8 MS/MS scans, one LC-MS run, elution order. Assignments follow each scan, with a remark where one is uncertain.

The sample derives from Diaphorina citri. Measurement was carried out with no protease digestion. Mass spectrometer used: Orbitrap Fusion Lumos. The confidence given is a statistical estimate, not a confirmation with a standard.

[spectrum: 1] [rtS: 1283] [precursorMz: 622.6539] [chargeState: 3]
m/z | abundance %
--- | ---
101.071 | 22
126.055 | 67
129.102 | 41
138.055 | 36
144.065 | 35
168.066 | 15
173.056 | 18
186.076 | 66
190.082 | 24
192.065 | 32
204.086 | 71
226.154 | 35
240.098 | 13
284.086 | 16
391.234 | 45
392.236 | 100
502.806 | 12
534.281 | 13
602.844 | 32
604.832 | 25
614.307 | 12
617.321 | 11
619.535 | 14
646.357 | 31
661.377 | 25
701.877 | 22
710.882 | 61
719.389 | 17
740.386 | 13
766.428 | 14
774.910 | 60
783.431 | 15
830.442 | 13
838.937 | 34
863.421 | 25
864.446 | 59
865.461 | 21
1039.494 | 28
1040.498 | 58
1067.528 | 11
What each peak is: 190.082 [y2+ +NG], 502.806 [b8++], 602.844 [b10++ +AE], 646.357 [b11++ +S], 710.882 [b12++ +E], 774.910 [b13++ +Q], 838.937 [b14++ +Q], 173.056 [y2-NH3+], 701.877 [b12-H2O++], 101.071 [imm Q]
Best hit: IDRHQKLLAESEQQNG
Confidence: 0.90
Next best: none found
Intensity explained: 25%
Neutral mass: 1864.940 Da

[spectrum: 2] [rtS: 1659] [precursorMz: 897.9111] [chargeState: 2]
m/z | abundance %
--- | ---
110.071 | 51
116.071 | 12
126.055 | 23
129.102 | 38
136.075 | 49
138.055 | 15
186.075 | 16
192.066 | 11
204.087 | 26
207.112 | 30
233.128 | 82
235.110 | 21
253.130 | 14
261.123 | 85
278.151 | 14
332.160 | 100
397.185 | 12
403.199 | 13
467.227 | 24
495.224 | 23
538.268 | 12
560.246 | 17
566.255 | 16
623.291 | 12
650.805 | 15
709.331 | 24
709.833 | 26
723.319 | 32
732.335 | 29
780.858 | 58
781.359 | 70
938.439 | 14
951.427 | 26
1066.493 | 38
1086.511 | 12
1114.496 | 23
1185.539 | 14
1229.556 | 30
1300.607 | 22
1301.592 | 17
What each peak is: 116.071 [y1+ +P], 253.130 [y2+ +H], 397.185 [y4+ +GS], 560.246 [y5+ +Y], 723.319 [y6+ +Y], 938.439 [y8+ +SK], 1066.493 [y10+ +GA], 1229.556 [y11+ +Y], 1300.607 [y12+ +A], 650.805 [y12++], 732.335 [y13++ +Y], 780.858 [y14++ +P], 235.110 [b2+ +YA], 332.160 [b3+ +P], 495.224 [b4+ +Y], 566.255 [b5+ +A], 207.112 [a2+], 467.227 [a4+], 538.268 [a5+], 233.128 [int PY-CO], 261.123 [int PY], 403.199 [int APYA], 110.071 [imm H], 136.075 [imm Y], 781.359 [y14++ isotope]
Best hit: YAPYAYGASKYYGSHP
Confidence: 0.99
Next best: none found
Intensity explained: 75%
Neutral mass: 1793.808 Da

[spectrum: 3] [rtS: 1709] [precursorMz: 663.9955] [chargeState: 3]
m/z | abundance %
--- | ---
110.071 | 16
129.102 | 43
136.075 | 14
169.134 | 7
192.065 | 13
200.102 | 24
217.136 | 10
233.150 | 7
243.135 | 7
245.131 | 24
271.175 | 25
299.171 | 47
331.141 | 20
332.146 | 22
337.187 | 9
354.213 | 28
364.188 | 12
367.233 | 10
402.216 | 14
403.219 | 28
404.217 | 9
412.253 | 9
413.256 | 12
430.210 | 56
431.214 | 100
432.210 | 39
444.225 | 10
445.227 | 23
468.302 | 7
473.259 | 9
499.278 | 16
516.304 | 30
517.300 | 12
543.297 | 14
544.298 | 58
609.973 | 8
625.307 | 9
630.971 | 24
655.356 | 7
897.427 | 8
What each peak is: 655.356 [y5+], 897.427 [y15++], 630.971 [y16+++ +P], 243.135 [y2-H2O+], 169.134 [a2+], 110.071 [imm H], 136.075 [imm Y]
Best hit: VPGSQVYM(ox)VQETRTHEI
Confidence: 0.60
Next best: none found
Neutral mass: 1988.965 Da

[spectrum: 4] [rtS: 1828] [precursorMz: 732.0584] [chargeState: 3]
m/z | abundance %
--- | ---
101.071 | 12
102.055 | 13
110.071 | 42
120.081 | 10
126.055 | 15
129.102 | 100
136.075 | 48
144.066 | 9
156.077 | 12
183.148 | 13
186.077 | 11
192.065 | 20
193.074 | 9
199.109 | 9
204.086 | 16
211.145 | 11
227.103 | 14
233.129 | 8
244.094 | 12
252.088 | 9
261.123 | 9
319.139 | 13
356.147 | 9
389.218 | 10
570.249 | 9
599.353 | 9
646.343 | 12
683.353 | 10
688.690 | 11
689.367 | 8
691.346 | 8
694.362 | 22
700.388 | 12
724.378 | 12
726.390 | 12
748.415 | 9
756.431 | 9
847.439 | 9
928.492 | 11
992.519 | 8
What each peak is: 261.123 [y2+ +DQ-(amid)], 389.218 [y3+ +K], 599.353 [y5+ +PI], 756.431 [y13++], 992.519 [y17++], 694.362 [y18+++ +P], 211.145 [b2+ +LP], 244.094 [y2-NH3+], 183.148 [a2+], 726.390 [precursor-NH3+++], 101.071 [imm Q], 102.055 [imm E]
Best hit: LPEEVDWRNKGAVTPIKDQ-(amid)
Confidence: 0.90
Next best: none found
Intensity explained: 23%
Neutral mass: 2193.153 Da

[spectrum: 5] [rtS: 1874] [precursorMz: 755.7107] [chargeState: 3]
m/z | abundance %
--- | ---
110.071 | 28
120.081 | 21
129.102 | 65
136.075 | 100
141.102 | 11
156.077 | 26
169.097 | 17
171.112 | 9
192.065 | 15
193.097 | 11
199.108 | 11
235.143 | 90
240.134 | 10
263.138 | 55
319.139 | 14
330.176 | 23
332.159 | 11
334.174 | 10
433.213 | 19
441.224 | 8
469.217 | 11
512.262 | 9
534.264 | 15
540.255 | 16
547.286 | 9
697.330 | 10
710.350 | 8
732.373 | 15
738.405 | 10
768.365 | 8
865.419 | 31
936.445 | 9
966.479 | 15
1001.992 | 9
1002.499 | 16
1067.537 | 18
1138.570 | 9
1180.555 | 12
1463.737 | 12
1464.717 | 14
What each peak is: 156.077 [y1+ +H], 319.139 [y2+ +Y], 534.264 [y4+ +SK], 697.330 [y5+ +Y], 768.365 [y6+ +A], 865.419 [y7+ +P], 433.213 [y7++], 936.445 [y8+ +A], 1463.737 [y13+], 732.373 [y13++], 966.479 [y17++], 1001.992 [y18++ +A], 263.138 [b2+ +YV], 334.174 [b3+ +A], 1067.537 [b10+], 441.224 [b8-H2O++], 235.143 [a2+], 141.102 [int AP-CO], 169.097 [int AP], 171.112 [int VA], 240.134 [int APA], 332.159 [int PAY], 469.217 [int PAYH], 547.286 [int PAYSK], 710.350 [int PAYSKY], 110.071 [imm H], 136.075 [imm Y], 1002.499 [y18++ isotope]
Best hit: YVAPAYHPPAYVAPAYSKYH
Confidence: 0.99
Next best: none found
Intensity explained: 73%
Neutral mass: 2264.110 Da

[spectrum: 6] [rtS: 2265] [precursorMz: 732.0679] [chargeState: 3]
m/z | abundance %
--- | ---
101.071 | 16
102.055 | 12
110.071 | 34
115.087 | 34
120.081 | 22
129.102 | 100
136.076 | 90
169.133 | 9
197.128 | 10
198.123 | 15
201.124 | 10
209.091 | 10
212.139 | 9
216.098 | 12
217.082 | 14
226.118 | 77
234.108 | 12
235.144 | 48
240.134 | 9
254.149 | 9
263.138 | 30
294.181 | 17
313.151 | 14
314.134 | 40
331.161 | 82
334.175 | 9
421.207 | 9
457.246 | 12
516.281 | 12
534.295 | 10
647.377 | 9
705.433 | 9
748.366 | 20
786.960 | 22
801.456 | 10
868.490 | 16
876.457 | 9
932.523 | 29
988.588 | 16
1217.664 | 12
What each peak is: 234.108 [y2+ +QS], 331.161 [y3+ +P], 263.138 [b2+ +YV], 334.175 [b3+ +A], 421.207 [b4+ +S], 534.295 [b5+ +L], 647.377 [b6+ +I], 988.588 [b9+ +KNV], 705.433 [b13++], 786.960 [b14++ +Y], 868.490 [b15++ +Y], 932.523 [b16++ +Q], 216.098 [y2-H2O+], 217.082 [y2-NH3+], 313.151 [y3-H2O+], 314.134 [y3-NH3+], 516.281 [b5-H2O+], 235.144 [a2+], 169.133 [int PV-CO], 197.128 [int PV], 198.123 [int QP-CO], 201.124 [int SL], 226.118 [int QP], 294.181 [int PPV], 457.246 [int PPVY], 748.366 [int PPVYYQ], 101.071 [imm Q], 136.076 [imm Y]
Best hit: YVASLIKNVKPPVYYQPQS
Confidence: 0.99
Next best: none found
Intensity explained: 71%
Neutral mass: 2193.182 Da

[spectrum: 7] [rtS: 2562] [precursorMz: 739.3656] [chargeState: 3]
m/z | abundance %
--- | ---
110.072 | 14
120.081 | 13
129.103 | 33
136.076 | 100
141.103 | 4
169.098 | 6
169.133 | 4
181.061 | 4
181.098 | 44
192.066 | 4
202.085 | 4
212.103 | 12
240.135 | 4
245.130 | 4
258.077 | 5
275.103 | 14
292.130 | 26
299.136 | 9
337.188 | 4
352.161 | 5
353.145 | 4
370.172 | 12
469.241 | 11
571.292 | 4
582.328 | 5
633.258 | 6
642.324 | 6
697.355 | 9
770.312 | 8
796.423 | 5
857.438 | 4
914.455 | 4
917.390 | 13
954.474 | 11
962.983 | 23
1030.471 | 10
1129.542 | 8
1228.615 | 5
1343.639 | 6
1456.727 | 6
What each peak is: 633.258 [y5+], 770.312 [y6+ +H], 917.390 [y7+ +F], 1030.471 [y8+ +I], 1129.542 [y9+ +V], 1228.615 [y10+ +V], 1343.639 [y11+ +D], 1456.727 [y12+ +L], 857.438 [y15++ +SAV], 914.455 [y16++ +N], 962.983 [y17++ +P], 642.324 [y17+++], 292.130 [b2+ +YQ], 954.474 [y17-NH3++], 275.103 [b2-NH3+], 202.085 [int NS], 212.103 [int PN], 299.136 [int PNS], 370.172 [int PNSA], 469.241 [int PNSAV], 582.328 [int PNSAVL], 110.072 [imm H], 120.081 [imm F], 136.076 [imm Y]
Best hit: YQPNSAVLDVVIFHRDDNN
Confidence: 0.99
Next best: none found
Intensity explained: 70%
Neutral mass: 2215.075 Da

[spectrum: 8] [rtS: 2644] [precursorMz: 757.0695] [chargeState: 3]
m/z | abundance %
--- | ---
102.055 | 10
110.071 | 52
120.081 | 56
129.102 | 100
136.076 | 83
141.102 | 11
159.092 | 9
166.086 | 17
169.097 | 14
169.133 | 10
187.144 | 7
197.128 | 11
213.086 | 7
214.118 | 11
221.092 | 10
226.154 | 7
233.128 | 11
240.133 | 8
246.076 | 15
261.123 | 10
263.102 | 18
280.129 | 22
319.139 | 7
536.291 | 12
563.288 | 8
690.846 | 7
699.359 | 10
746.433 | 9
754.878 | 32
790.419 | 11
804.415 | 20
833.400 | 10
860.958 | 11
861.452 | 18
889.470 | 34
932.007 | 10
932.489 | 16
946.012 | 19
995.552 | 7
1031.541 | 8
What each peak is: 166.086 [y1+ +F], 280.129 [y2+ +N], 790.419 [b8+], 861.452 [b9+ +A], 690.846 [b14++], 754.878 [b15++ +Q], 804.415 [b16++ +V], 860.958 [b17++ +L], 889.470 [b18++ +G], 946.012 [b19++ +L], 995.552 [b20++ +V], 263.102 [y2-NH3+], 141.102 [int AP-CO], 169.097 [int AP], 169.133 [int PV-CO], 197.128 [int PV], 214.118 [int VN], 102.055 [imm E], 110.071 [imm H], 120.081 [imm F], 136.076 [imm Y]
Best hit: KYLSGPSGAPVGEHQVLGLVNF
Confidence: 0.90
Next best: none found
Intensity explained: 63%
Neutral mass: 2268.187 Da